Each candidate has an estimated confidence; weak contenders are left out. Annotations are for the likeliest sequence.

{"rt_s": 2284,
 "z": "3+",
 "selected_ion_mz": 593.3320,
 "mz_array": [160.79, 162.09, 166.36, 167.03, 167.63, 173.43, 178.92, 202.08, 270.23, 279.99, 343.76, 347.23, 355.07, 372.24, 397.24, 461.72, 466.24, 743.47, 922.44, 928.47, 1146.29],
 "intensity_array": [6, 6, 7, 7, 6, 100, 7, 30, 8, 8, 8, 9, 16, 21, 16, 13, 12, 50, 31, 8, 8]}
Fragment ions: 347.23 (y3 +LSK); 743.47 (y7); 372.24 (y7^2); 466.24 (b4); 922.44 (b8); 461.72 (b8^2); 397.24 (internal-PSIV)
ID: TNIHLNNDLPSIVLSK
Chance of being right: 45%
Could also be: TNIHLNNDLPSLVLSK 45%

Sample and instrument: Cleavage enzyme: trypsin. How were the spectra acquired? On Orbitrap Fusion, using HCD.